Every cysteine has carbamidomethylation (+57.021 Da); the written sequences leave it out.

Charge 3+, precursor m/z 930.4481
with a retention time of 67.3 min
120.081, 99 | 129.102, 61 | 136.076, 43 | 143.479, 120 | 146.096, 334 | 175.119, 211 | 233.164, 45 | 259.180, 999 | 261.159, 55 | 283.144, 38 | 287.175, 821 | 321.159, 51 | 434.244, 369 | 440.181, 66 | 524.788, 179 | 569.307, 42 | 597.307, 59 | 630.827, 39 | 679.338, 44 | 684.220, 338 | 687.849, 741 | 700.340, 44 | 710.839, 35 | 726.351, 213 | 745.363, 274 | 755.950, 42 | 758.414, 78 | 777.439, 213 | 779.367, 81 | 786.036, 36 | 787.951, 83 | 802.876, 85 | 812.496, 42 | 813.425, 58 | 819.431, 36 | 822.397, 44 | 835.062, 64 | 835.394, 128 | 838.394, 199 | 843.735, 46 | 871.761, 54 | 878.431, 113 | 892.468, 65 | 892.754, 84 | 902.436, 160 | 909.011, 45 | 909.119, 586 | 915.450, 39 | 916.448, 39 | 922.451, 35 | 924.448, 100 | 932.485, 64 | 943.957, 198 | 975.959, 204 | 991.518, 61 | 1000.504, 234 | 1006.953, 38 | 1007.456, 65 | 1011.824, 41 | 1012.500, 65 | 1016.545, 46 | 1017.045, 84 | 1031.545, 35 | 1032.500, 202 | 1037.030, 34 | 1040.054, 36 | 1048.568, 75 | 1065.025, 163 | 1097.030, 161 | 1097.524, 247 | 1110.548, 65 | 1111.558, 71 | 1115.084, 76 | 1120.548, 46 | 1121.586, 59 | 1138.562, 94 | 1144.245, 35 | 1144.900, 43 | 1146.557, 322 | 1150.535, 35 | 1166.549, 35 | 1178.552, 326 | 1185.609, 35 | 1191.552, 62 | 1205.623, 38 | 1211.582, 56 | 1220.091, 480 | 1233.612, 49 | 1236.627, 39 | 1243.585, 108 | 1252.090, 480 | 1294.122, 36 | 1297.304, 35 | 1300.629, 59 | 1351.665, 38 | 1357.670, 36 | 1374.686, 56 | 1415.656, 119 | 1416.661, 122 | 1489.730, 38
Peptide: (+26.02)-LFFYEIM(+15.99)KADDNPDRDWFGVIR 85%
Modified residues: an acetaldehyde adduct on the N-terminus and oxidation on M7
Backbone bonds with an ion: 15 of 21
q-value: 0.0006
Measured neutral mass: 2788.322 Da
Annotation:
m/z 259.180: a2
m/z 287.175: b2
m/z 687.849: y11²⁺
m/z 909.119: p-CH4SO³⁺
m/z 1220.091: y20-CH4SO²⁺
m/z 1252.090: y20²⁺
m/z 434.244: b3
m/z 1178.552: y19²⁺
m/z 1146.557: y19-CH4SO²⁺
m/z 745.363: y12²⁺
m/z 1097.524: y18²⁺ M+1
m/z 1000.504: y17-CH4SO²⁺
m/z 726.351: b5
m/z 777.439: y6
m/z 175.119: y1
m/z 975.959: y16²⁺
m/z 1032.500: y17²⁺
m/z 838.394: y14²⁺
m/z 943.957: y16-CH4SO²⁺
m/z 524.788: y8²⁺
m/z 1065.025: y18-CH4SO²⁺
m/z 1097.030: y18²⁺
m/z 902.436: y15²⁺
m/z 835.394: y20³⁺ M+1
m/z 1416.661: b11 M+1
m/z 1415.656: b11
m/z 1243.585: y20-NH3²⁺
m/z 924.448: p-H2O³⁺
m/z 120.081: immonium F
m/z 802.876: y13²⁺
m/z 1048.568: y8
m/z 440.181: internal FYE
m/z 892.468: y7
m/z 1007.456: b16²⁺ M+1
m/z 835.062: y20³⁺
m/z 1300.629: b10
m/z 597.307: b4
m/z 1374.686: y11
m/z 679.338: y11-NH3²⁺
m/z 136.076: immonium Y
m/z 1236.627: b10-CH4SO
m/z 630.827: y10²⁺
m/z 1489.730: y12
m/z 1006.953: b16²⁺
m/z 786.036: y19³⁺
m/z 1357.670: y11-NH3
m/z 1031.545: y8-NH3
m/z 1185.609: b9

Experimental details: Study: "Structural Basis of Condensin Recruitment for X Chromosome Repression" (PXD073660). Species sampled: Caenorhabditis elegans. Experimental condition: treatment: BS3 cross-linking; dose: 0.5 mM BS3; extract: in-gel trypsin digest of cross-linked bands. Proteolysis was carried out with trypsin. Spectra from Orbitrap Ascend.